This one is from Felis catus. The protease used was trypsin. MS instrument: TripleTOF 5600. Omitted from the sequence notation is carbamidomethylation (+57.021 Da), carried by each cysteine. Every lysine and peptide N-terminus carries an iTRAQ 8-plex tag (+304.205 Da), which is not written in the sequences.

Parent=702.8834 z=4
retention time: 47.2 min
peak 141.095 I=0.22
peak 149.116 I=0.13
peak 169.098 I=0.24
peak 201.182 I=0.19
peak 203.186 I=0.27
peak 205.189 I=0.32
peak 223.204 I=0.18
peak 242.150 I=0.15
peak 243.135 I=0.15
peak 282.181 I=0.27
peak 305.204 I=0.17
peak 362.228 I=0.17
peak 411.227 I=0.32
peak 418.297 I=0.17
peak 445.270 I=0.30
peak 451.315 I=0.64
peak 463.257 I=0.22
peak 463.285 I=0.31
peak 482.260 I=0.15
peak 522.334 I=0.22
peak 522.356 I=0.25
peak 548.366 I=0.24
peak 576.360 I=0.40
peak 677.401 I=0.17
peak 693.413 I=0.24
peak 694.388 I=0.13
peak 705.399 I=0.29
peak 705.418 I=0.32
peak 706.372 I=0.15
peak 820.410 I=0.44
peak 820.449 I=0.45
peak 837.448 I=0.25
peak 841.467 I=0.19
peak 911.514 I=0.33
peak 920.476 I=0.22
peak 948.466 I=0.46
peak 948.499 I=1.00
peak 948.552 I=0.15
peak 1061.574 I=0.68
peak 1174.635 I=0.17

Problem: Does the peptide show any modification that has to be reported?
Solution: No, there is none to report.

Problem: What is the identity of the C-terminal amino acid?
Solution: The residue is lysine (K).

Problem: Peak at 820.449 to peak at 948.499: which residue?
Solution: A gap of 128.050 fits glutamine (Q), residue mass 128.059.

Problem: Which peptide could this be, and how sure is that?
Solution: {"GTLEDQIIQANPALEAFGNAK": "99%"}

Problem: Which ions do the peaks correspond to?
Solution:
451.315  y1
522.356  y2
693.413  y4
911.514  y6
362.228  b1
463.285  b2
576.360  b3
705.399  b4
820.449  b5
948.499  b6
1061.574  b7
1174.635  b8
445.270  b2-18
548.366  a3
169.098  internal PA
242.150  internal QI
282.181  internal PAL
482.260  internal PALEA

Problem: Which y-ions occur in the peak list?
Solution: y1, y2, y4 and y6.

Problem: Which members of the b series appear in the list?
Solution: b1, b2, b3, b4, b5, b6, b7 and b8.